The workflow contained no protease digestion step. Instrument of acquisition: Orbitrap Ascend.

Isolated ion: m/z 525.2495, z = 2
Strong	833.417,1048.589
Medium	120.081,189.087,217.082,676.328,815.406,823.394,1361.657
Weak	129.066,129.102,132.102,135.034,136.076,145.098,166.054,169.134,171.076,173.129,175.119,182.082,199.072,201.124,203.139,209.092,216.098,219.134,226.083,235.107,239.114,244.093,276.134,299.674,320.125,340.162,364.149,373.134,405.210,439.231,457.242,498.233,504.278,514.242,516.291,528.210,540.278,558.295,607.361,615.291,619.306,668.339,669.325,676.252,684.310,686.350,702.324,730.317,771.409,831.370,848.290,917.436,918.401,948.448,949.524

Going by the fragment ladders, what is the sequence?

For the precursor at m/z 525.2495 in charge state 2+, the neutral mass is 1048.484 Da.

Series: y; read from: C-terminus; start: water plus a proton (19.018):
y1 132.102: +113.084 = L/I
y2 219.134: +87.032 = S
y4 457.242: +238.108 = maybe H + T; order not shown
y5 558.295: +101.053 = T
y6 686.350: +128.055 = Q
y7 833.417: +147.067 = F
y8 948.448: +115.031 = D
Taking the last y ion from MH+ leaves 101.04 = T

We read the b series from the N-terminus, starting from a proton (1.007):
b2 217.082: +216.075 = maybe C + L/I, or D + T, or E + S; order not shown
b3 364.149: +147.067 = F
b 730.317: +366.168 = an unread stretch
b 831.370: +101.053 = T
b 918.401: +87.031 = S
From the last b ion to the whole peptide (MH+, less water): 113.08 = L/I

Across the two ladders, b 730.317 to the complement of y 457.242: 137.06 = H

The spectrum matches TDFQTHTSL, whose calculated mass is 1048.483 Da. The masses do not tell L from I, so that choice is not read from the ladders.

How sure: very high
Labelled peaks: {"132.102": "y1", "219.134": "y2", "457.242": "y4", "558.295": "y5", "686.350": "y6", "833.417": "y7", "948.448": "y8", "217.082": "b2", "364.149": "b3", "730.317": "b6", "831.370": "b7", "918.401": "b8", "201.124": "y2-H2O", "439.231": "y4-H2O", "540.278": "y5-H2O", "668.339": "y6-H2O", "669.325": "y6-NH3", "815.406": "y7-H2O", "199.072": "b2-H2O", "189.087": "a2", "702.324": "a6", "239.114": "internal-TH", "276.134": "internal-FQ", "340.162": "internal-THT", "514.242": "internal-FQTH", "120.081": "imm(F)"}